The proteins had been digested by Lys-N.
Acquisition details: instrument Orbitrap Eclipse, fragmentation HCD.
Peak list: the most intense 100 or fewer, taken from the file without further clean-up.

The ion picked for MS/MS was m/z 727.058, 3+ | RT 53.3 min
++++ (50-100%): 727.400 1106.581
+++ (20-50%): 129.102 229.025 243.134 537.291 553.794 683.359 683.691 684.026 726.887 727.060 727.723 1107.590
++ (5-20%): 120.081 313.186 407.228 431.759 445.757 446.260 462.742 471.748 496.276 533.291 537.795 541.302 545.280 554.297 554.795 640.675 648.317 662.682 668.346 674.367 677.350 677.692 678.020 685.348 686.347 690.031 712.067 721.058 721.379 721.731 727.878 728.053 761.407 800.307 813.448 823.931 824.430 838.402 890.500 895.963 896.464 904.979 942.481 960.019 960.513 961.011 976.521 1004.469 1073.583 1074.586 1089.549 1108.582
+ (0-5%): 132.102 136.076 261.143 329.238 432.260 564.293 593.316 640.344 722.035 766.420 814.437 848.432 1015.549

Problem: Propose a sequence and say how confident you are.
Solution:
#1 KIRYESLTDPSKLDSGKEL, 99%

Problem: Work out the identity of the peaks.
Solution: 1106.58 is b9 | 1107.59 is b9 13C | 727.06 is p(3+) | 243.13 is y2-18 | 537.29 is y10(2+) | 553.79 is b9(2+) | 537.80 is y10(2+) 13C | 960.51 is b17(2+) 13C | 554.30 is b9(2+) 13C | 1073.58 is y10 | 895.96 is b16(2+) | 890.50 is b7 | 721.38 is p-17(3+) | 960.02 is b17(2+) | 961.01 is b17(2+) 13C2 | 1074.59 is y10 13C | 648.32 is y6 | 721.06 is p-18(3+) | 445.76 is b7(2+) | 496.28 is b8(2+) | 545.28 is b9-17(2+) | 976.52 is y9 | 896.46 is b16(2+) 13C | 761.41 is y7 | 823.93 is b14(2+) | 554.80 is b9(2+) 13C2 | 446.26 is b7(2+) 13C | 533.29 is y5 | 313.19 is PSK internal | 1089.55 is b9-17 | 1015.55 is b18-18(2+) | 132.10 is y1 | 593.32 is b10-18(2+) | 766.42 is b13(2+) | 261.14 is y2 | 136.08 is imm Y

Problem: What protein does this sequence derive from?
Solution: Heat shock protein HSP 90-alpha (HSP90AA1, P07900), residues 58 to 76 (shared; other genes: 3).

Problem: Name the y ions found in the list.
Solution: y1, y2, y5, y6, y7, y9 and y10.

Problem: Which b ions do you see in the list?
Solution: b7, b8, b9, b13, b14, b16 and b17.

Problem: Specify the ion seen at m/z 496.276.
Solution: m/z 496.276 = b8(2+); the first 8 residues (KIRYESLT), charge 2+.